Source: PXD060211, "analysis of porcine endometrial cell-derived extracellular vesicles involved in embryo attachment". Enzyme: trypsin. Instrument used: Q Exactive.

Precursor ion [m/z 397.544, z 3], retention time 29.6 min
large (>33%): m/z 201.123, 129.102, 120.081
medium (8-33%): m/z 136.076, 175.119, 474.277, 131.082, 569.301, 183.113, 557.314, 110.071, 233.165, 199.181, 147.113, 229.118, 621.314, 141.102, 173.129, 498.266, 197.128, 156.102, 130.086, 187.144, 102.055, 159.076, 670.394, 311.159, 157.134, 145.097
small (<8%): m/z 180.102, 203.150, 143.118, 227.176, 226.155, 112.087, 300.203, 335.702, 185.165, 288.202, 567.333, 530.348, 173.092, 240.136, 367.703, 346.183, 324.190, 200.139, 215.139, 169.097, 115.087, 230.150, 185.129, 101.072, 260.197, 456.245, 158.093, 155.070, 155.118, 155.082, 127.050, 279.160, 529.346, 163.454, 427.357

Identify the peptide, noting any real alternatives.
DIEVIM[+15.9949]GGGRK [99%]

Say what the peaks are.
102.055 E immonium, 112.087 R-NH3 immonium, 129.102 y1-H2O+, 130.086 y1-NH3+, 147.113 y1+, 201.123 a2+, 229.118 b2+, 279.160 y6-CH4SO++, 311.159 y6++, 335.702 y7-CH4SO++, 367.703 y7++, 474.277 y5+, 557.314 y6-CH4SO+, 621.314 y6+

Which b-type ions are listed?
b2.

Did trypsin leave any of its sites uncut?
The count is 1, after R10.

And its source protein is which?
Alkaline phosphatase (ALPL, A0A8D1WF37), residues 525 to 535; the same sequence is also encoded elsewhere (other genes: 5).

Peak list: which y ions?
y1, y5, y6 and y7.